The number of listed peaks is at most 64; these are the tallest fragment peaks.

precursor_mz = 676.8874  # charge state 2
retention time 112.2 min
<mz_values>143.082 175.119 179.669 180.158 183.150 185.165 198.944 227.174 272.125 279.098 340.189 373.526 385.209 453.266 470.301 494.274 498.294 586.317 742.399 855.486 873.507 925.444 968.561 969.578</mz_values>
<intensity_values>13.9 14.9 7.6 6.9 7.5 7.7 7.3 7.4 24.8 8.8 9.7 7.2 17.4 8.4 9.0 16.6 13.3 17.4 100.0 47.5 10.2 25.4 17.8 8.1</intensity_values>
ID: AAELLLPAAAAWR [firm]
Modifications: none
Chemical formula: C63H101N17O16
Mass error: -0.7 ppm
Intensity explained: 64%
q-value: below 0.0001
Protein match: Queuosine 5'-phosphate N-glycosylase/hydrolase (QNG1, G3X8U3)
Protein's organism: Mus musculus
Measured neutral mass: 1351.760 Da
Annotated peaks:
742.399 → y7
855.486 → y8
272.125 → b3
968.561 → y9
385.209 → b4
175.119 → y1
143.082 → b2
498.294 → b5
470.301 → a5
227.174 → int. LL

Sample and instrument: This one is from Mus musculus. The sample was digested using trypsin. Run on Orbitrap Exploris 480, fragmented with HCD.